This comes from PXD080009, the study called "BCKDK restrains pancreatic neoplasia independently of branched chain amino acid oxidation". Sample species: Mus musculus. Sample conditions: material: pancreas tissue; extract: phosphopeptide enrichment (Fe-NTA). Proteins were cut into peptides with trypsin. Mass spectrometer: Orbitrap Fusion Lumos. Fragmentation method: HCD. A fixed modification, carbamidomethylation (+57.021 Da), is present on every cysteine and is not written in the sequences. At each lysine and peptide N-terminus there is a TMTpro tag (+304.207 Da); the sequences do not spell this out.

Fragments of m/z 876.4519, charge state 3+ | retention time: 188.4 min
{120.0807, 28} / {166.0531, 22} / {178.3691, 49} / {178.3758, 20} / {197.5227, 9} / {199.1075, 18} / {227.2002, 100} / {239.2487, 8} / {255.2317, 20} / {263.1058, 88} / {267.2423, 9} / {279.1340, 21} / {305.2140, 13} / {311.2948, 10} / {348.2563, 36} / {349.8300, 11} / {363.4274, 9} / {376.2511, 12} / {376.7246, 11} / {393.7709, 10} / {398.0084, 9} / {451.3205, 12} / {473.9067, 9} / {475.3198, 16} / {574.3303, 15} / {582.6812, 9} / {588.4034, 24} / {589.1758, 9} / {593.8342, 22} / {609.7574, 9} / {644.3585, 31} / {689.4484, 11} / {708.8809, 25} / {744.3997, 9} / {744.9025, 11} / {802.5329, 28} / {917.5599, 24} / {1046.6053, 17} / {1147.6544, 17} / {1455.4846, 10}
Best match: AVLTIDETGTEAAAATVFEAVPM[Oxidation], probability 0.75; AVLTIDETGTEAAAATVFEAVP[Oxidation]M, probability 0.10
Localization is not certain.
Source protein: Alpha-1-antitrypsin 1-2 (Serpina1b, P22599)
Position in protein: 355-377
Observed mass: 2626.334 Da
Peak annotations, taking the likeliest candidate: 120.0807 (imm F); 166.0531 (y1); 199.1075 (y2-CH4SO); 263.1058 (y2); 305.2140 (whole tag); 348.2563 (a1); 376.2511 (b1); 475.3198 (b2); 588.4034 (b3); 689.4484 (b4); 802.5329 (b5); 917.5599 (b6); 1046.6053 (b7); 1147.6544 (b8)